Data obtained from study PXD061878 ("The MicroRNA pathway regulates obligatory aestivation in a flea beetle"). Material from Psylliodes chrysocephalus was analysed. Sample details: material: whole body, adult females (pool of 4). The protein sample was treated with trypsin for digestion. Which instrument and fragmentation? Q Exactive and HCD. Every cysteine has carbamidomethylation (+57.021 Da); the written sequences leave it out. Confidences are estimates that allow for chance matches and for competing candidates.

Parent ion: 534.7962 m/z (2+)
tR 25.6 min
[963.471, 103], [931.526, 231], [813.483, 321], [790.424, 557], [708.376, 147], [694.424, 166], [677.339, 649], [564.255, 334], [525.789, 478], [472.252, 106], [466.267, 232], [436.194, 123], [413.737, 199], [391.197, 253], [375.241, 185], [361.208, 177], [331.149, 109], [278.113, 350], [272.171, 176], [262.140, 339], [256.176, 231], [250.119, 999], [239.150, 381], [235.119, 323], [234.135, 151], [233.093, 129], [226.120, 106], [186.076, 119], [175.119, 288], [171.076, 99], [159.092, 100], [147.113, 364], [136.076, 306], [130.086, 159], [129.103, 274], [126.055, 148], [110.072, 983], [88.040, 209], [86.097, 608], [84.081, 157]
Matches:
1) HPNFLVVDK (prob. 0.99)
Mods: none
Elemental formula: C50H77N13O13
Error: +1.4 ppm
Matched intensity: 47%
Taxon: Psylliodes chrysocephalus
Observed mass: 1067.578 Da
Order taken from the database: N3-V6
Peak identities:
mz,ion
84.081,immonium K-NH3
86.097,immonium L/I
88.040,immonium D
110.072,immonium H
129.103,y1-H2O
130.086,y1-NH3
147.113,y1
235.119,b2
262.140,y2
331.149,b3-H2O
361.208,y3
466.267,y8 2+
525.789,parent-H2O 2+
708.376,b6
790.424,b7-NH3
931.526,y8